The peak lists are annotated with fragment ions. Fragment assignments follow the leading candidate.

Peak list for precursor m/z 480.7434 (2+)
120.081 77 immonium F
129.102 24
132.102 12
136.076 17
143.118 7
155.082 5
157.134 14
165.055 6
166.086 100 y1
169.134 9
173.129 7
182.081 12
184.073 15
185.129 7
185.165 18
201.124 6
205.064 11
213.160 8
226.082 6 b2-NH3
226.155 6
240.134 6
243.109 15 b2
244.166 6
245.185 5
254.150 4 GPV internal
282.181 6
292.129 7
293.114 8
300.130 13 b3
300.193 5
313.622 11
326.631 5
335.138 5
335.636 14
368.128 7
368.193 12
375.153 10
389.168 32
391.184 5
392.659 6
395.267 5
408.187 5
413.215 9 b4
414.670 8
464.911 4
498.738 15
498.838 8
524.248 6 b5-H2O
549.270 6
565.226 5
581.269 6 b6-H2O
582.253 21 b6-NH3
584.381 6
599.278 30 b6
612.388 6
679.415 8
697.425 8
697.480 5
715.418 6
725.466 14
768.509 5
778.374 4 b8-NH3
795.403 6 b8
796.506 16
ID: NQGLEGPVF
Estimated probability: 0.99
Modifications: none | Elemental formula: C43H65N11O14 | Error: +1.0 ppm | Cleavages seen: 5 of 8 | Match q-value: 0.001 | Measured neutral mass: 959.472 Da | Residues whose order the peaks leave open: N1-Q2, E5-G6, P7-V8

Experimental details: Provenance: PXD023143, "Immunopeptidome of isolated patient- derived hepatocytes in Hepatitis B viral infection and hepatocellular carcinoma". The analysed material came from Homo sapiens. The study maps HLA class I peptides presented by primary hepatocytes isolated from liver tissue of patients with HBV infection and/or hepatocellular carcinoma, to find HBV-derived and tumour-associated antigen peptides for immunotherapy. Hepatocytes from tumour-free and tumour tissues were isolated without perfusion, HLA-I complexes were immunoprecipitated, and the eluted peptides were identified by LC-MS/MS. The sample: extract: HLA-I bound peptides (immunoprecipitation). These are peptides measured without any protease digest. Fragmentation: HCD; instrument: Orbitrap Fusion Lumos.